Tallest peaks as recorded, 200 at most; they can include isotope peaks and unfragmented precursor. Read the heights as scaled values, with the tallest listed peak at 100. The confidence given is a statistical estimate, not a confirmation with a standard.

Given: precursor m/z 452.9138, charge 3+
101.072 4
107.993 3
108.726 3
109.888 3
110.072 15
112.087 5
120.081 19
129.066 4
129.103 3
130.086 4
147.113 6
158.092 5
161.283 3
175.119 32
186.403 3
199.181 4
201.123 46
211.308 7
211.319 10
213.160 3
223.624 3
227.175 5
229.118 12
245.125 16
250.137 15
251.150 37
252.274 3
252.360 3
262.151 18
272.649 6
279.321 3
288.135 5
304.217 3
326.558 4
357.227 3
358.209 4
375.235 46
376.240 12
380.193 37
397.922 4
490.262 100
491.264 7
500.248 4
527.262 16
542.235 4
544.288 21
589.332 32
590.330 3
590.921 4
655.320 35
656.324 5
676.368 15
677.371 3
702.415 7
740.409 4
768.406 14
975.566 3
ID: LHEFQLVDLSR, 0.99
PTMs: none
Elemental formula: C61H97N17O18
Matched intensity: 78%
Cleavages seen: 9 of 10
Protein: Basement membrane-specific heparan sulfate proteoglycan core protein (HSPG2, P98160)
Protein positions: 577-587
Species: Homo sapiens
Residues the ladder does not order: L1-H2
Fragment matches:
| m/z | ion |
|---|---|
| 490.262 | y4 |
| 375.235 | y3 |
| 201.123 | internal-LS |
| 251.150 | b2 |
| 380.193 | b3 |
| 655.320 | b5 |
| 175.119 | y1 |
| 589.332 | y5 |
| 120.081 | F immonium |
| 262.151 | y2 |
| 245.125 | y2-17 |
| 527.262 | b4 |
| 110.072 | H immonium |
| 768.406 | b6 |
| 229.118 | internal-DL |
| 376.240 | y3 isotope |
| 491.264 | y4 isotope |
| 702.415 | y6 |
| 656.324 | b5 isotope |
| 112.087 | R-17 immonium |
| 158.092 | y1-17 |
| 740.409 | a6 |
| 101.072 | Q immonium |
| 358.209 | y3-17 |
| 542.235 | internal-HEFQ |
| 213.160 | internal-LV |
| 357.227 | y3-18 |
| 590.330 | y5 isotope |

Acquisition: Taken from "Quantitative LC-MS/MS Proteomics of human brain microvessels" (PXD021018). Sample from Homo sapiens. Experimental condition: material: brain microvessels; extract: tryptic peptides (FASP). Protein digestion was performed with trypsin. Spectra from Q Exactive HF, fragmentation method HCD.